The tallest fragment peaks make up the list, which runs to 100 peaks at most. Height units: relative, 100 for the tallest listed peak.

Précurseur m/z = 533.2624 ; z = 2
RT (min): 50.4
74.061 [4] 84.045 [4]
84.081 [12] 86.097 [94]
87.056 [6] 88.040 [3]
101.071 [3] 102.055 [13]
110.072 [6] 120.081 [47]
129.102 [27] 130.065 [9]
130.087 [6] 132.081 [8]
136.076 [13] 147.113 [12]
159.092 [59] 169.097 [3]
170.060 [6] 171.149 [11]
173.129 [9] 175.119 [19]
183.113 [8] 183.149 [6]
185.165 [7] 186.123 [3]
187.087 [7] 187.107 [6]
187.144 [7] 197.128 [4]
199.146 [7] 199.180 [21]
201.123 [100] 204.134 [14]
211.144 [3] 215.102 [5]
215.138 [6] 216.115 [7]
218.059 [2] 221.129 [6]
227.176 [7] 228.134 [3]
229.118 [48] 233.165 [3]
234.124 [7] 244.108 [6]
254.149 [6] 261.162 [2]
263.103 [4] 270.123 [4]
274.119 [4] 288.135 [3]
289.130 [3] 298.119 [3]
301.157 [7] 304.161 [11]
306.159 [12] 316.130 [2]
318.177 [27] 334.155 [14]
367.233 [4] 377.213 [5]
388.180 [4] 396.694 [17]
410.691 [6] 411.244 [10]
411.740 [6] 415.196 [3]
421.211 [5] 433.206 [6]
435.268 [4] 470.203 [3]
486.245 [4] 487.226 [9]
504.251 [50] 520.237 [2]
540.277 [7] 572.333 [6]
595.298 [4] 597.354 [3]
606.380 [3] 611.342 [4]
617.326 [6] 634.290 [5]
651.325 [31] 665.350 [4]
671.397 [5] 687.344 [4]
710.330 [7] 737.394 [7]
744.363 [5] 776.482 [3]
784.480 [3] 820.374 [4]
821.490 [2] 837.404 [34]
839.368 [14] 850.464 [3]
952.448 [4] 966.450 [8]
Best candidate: VEWFWNGK [0.99]
Chemical formula: C53H68N12O12; Calculated mass: 1064.5080 Da; Explained intensity: 53%; Bond coverage: 7 of 7; Species: Psylliodes chrysocephalus; Neutral mass: 1064.510 Da; Residues the ladder does not order: none
Ion assignments: 84.045 (imm E-H2O); 84.081 (imm K-NH3); 87.056 (imm N); 102.055 (imm E); 120.081 (imm F); 129.102 (y1-H2O); 130.087 (y1-NH3); 147.113 (y1); 159.092 (imm W); 186.123 (y2-H2O); 187.107 (y2-NH3); 201.123 (a2); 204.134 (y2); 229.118 (b2); 288.135 (int. EW-CO); 298.119 (int. EW-H2O); 306.159 (int. WF-CO); 316.130 (int. EW); 318.177 (y3); 334.155 (int. WF); 410.691 (y6-NH3++); 415.196 (b3); 486.245 (y4-H2O); 487.226 (y4-NH3); 504.251 (y4); 520.237 (int. WFW); 651.325 (y5); 820.374 (y6-NH3); 837.404 (y6); 966.450 (y7)

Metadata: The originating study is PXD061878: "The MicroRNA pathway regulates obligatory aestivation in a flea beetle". Organism(s): Psylliodes chrysocephalus. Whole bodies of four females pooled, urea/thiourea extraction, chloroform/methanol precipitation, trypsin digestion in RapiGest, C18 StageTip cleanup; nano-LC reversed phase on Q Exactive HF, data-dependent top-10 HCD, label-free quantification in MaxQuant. Conditions of this sample: material: whole body, adult females (pool of 4). The protease used was trypsin. For these spectra the fragmentation method was HCD.